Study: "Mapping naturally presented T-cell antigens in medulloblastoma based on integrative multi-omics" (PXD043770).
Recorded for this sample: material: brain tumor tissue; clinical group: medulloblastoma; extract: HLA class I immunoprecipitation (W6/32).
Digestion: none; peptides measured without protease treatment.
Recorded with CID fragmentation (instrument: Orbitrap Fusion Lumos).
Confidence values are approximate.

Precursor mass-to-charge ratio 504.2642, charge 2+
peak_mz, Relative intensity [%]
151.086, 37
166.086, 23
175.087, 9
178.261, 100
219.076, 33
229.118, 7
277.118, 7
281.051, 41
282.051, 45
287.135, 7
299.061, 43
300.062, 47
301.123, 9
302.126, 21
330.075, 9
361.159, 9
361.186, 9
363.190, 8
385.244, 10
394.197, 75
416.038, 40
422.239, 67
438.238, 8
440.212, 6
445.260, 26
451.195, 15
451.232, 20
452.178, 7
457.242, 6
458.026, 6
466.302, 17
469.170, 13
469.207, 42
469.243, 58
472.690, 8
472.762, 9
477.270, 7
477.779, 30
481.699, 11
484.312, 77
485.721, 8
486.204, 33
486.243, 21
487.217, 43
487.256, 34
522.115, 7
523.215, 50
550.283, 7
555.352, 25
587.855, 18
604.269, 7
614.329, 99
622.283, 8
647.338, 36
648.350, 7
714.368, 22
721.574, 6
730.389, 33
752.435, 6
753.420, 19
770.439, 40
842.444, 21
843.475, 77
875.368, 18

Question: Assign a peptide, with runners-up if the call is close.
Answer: FVNPGVVEF
Confidence: highly likely, 95%

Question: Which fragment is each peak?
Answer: y1 at 166.086, y3 at 394.197, y5 at 550.283, y6 at 647.338, b3 at 361.186, b6 at 614.329, b8 at 842.444, y2-H2O at 277.118

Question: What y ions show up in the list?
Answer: y1, y3, y5 and y6.

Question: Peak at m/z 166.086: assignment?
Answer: Identity of m/z 166.086: y1 - the last residue (F), charge 1+.

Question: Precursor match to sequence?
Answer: The m/z should be 504.2635 in theory, so the error is +1.5 ppm.

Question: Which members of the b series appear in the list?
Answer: b3, b6 and b8.